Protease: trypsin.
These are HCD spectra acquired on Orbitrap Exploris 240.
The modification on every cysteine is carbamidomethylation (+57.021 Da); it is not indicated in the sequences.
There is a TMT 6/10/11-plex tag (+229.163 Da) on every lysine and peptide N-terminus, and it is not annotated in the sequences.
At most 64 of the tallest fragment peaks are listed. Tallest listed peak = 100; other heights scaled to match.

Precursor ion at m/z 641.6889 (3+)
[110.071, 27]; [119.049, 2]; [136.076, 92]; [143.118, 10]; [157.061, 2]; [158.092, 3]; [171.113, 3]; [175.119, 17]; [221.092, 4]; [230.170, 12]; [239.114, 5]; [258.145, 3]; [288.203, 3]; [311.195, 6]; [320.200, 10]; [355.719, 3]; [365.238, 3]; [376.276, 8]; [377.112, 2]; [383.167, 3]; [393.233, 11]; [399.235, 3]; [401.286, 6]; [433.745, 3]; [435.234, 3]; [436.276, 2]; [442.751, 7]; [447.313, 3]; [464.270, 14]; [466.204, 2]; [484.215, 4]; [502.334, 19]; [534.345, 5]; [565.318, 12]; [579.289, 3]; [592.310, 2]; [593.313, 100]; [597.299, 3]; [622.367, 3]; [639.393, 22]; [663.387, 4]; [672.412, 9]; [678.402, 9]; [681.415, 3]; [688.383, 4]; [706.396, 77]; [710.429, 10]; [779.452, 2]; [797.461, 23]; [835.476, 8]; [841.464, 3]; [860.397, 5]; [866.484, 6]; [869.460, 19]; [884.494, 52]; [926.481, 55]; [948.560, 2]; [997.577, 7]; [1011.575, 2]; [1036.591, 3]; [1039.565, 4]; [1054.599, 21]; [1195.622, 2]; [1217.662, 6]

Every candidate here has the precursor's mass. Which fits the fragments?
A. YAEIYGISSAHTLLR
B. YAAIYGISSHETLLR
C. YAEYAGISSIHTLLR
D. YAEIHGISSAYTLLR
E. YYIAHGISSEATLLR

The answer is A. Matched b and y ions stand at 22 for A, 6 for B, 9 for C, 9 for D and 5 for E.

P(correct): 99%
Assignments:
110.071,immonium H
136.076,immonium Y
143.118,internal-GI-CO
158.092,y1-NH3
171.113,internal-GI
175.119,y1
221.092,internal-YG
230.170,intact tag
239.114,internal-HT
258.145,internal-GIS
288.203,y2
311.195,y5-H2O^2
320.200,y5^2
355.719,y6^2
365.238,a1
383.167,internal-SSAH
393.233,b1
399.235,y7^2
401.286,y3
433.745,y8-H2O^2
436.276,a2
442.751,y8^2
464.270,b2
502.334,y4
565.318,a3
593.313,b3
622.367,y5-NH3
639.393,y5
678.402,a4
688.383,b4-H2O
706.396,b4
710.429,y6
779.452,y7-H2O
797.461,y7
841.464,a5
866.484,y8-H2O
869.460,b5
884.494,y8
926.481,b6
997.577,y9
1011.575,a7
1036.591,y10-H2O
1039.565,b7
1054.599,y10
1195.622,b9-H2O
1217.662,y11